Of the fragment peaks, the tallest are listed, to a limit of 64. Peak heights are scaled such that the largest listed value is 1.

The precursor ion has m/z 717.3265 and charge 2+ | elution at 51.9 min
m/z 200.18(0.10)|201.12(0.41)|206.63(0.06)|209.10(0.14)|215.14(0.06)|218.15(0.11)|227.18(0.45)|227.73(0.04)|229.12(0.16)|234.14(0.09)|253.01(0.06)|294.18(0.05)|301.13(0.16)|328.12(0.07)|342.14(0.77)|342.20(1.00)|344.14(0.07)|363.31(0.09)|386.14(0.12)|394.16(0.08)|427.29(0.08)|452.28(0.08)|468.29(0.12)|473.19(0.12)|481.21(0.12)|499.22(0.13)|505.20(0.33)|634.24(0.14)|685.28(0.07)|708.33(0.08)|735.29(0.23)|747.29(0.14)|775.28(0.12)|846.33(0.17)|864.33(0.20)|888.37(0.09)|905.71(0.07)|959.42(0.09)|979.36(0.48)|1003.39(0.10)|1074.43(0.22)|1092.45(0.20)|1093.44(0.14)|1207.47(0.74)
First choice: LLDIDETEYHAD
Confidence: firm, 99%
Modifications: none; Elemental formula: C62H92N14O25; Mass error: +1.8 ppm; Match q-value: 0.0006; Taxon: Homo sapiens
Labelled peaks:
201.12 LD-CO internal
209.10 HA internal
227.18 b2
229.12 LD internal
301.13 YH internal
342.14 y3
342.20 b3
344.14 DID internal
394.16 TEY internal
505.20 y4
634.24 y5
735.29 y6
846.33 y7-H2O
864.33 y7
979.36 y8
1074.43 y9-H2O
1092.45 y9
1207.47 y10

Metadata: Source species: Homo sapiens. Experimental condition: strain: HEK293T; material: cells; genotype: HER2 overexpression. The peptides come from proteins digested with trypsin. The instrument in this experiment was Q Exactive; ions were fragmented by HCD.